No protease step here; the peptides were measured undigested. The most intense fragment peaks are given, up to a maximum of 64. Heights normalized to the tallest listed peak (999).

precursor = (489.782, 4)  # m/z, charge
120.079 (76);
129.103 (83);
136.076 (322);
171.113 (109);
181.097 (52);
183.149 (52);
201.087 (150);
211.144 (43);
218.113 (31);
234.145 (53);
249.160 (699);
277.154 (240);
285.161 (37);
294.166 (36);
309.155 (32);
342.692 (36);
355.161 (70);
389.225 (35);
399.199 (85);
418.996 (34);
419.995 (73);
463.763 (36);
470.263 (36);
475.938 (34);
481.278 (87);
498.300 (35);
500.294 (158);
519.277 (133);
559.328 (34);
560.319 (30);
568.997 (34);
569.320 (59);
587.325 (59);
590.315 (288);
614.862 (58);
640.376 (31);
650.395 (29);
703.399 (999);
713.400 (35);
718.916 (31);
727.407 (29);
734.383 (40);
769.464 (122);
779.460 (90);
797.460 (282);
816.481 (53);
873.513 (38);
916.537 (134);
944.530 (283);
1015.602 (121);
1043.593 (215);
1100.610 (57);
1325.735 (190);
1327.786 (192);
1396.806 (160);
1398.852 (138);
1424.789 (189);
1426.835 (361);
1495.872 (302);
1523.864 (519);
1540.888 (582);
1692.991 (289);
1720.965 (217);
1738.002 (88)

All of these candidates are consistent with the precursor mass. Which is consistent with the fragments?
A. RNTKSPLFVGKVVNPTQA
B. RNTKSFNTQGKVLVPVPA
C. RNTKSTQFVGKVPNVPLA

Answer: A, RNTKSPLFVGKVVNPTQA.

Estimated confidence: confident
Labelled peaks:
imm. F 120.079
y2-NH3+ 201.087
y2+ 218.113
b5-H2O++ 285.161
b5++ 294.166
b6++ 342.692
b8-H2O++ 463.763
b4+ 500.294
a5+ 559.328
b5-H2O+ 569.320
b5+ 587.325
b11++ 614.862
a7+ 769.464
b7-H2O+ 779.460
b7+ 797.460
a8+ 916.537
b8+ 944.530
a9+ 1015.602
b9+ 1043.593
b10+ 1100.610
b12+ 1327.786
a13+ 1398.852
b13+ 1426.835
b14-NH3+ 1523.864
b14+ 1540.888
b16-H2O+ 1720.965